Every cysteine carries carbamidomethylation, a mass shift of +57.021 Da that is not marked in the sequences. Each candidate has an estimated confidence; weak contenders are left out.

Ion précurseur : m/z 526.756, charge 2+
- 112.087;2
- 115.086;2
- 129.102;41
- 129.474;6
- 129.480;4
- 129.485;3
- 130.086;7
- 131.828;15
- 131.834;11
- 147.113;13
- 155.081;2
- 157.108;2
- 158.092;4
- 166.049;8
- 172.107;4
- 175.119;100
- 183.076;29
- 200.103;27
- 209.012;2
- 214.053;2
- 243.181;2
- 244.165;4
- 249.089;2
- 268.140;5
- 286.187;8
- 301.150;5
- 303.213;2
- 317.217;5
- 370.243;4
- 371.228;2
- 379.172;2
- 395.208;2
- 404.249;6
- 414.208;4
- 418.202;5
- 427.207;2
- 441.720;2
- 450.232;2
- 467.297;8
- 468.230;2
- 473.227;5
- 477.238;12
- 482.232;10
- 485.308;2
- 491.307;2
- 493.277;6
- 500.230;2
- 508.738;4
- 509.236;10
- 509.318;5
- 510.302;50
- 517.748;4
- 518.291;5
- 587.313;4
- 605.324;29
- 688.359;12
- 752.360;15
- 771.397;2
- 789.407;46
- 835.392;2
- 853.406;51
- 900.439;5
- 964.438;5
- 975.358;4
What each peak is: 147.113: y1 +K, 317.217: y3 +GI, 404.249: y4 +S, 518.291: y5 +N, 605.324: y6 +S, 752.360: y7 +M[Oxidation], 853.406: y8 +T, 427.207: y8++, 200.103: b2 +AQ, 301.150: b3 +T, 129.102: y1-H2O, 130.086: y1-NH3, 587.313: y6-H2O, 688.359: y7-CH4SO, 789.407: y8-CH4SO, 835.392: y8-H2O, 395.208: y8-CH4SO++, 418.202: y8-H2O++, 964.438: y9-NH3, 482.232: y9-H2O++, 183.076: b2-NH3, 172.107: a2, 517.748: precursor-H2O++
Peptide call: AQTM[Oxidation]SNSGIK (confidence 99%)
PTMs: oxidation on M4 | Molecular formula: C41H73N13O17S | Monoisotopic mass: 1051.4968 Da | Intensity explained: 51% | Bond coverage: 7 of 9 | Protein's organism: Homo sapiens | Observed mass: 1051.497 Da

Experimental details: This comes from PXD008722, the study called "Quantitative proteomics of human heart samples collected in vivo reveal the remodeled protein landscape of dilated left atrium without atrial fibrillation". The sample was taken from Homo sapiens. Experimental condition: material: right atrium biopsy; clinical group: mitral valve regurgitation; fraction: 3. The protease here was trypsin. Fragmentation was carried out by HCD, with Q Exactive as the instrument.